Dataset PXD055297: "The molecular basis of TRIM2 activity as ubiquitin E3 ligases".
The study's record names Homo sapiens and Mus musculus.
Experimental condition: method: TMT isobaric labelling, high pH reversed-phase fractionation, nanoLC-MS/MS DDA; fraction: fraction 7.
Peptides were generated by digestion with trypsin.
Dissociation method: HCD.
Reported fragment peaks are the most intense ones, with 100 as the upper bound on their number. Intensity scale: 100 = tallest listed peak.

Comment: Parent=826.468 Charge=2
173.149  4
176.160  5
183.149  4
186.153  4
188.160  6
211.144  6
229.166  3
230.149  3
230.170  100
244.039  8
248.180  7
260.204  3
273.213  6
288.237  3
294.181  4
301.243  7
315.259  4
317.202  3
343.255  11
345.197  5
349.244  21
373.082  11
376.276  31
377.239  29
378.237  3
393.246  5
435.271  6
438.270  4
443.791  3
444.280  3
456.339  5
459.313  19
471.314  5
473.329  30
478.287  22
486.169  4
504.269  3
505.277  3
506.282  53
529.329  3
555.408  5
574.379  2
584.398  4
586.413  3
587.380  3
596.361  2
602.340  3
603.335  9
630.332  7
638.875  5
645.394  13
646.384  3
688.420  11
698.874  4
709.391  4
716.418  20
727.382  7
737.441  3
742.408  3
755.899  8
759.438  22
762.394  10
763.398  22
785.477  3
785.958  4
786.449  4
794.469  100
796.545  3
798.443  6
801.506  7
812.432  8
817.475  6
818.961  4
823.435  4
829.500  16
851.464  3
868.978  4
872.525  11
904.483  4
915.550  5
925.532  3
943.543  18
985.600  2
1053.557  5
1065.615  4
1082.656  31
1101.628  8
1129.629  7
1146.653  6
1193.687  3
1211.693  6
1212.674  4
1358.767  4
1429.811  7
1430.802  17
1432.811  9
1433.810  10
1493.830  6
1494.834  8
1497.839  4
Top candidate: [TMT6plex]-FEPLLNWM[Oxidation]K[TMT6plex]
Confidence in the match: 98%
Modified residues: a TMT 6/10/11-plex tag on the N-terminus, oxidation on M8 and a TMT 6/10/11-plex tag on K9
Elemental formula: C73[13C]8H124N14[15N]2O18S
Calculated mass: 1650.9209 Da
Bonds covered: 8 of 8
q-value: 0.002
Peptide ends: one end was not made by the enzyme
Fragment assignments: tag ion = 230.170, a1 = 349.244, y1 = 376.276, b1 = 377.239, int(PLLN) = 438.270, y2-CH4SO = 459.313, a2 = 478.287, b2 = 506.282, b3 = 603.335, y3-CH4SO = 645.394, a4 = 688.420, y3 = 709.391, b4 = 716.418, y4-CH4SO = 759.438, precursor-CH4SO 2+ = 794.469, a5 = 801.506, y4 = 823.435, b5 = 829.500, y5-CH4SO = 872.525, a6 = 915.550, b6-H2O = 925.532, b6 = 943.543, y6-CH4SO = 985.600, y7-CH4SO = 1082.656, a7 = 1101.628, b7 = 1129.629, y7 = 1146.653, y8-CH4SO = 1211.693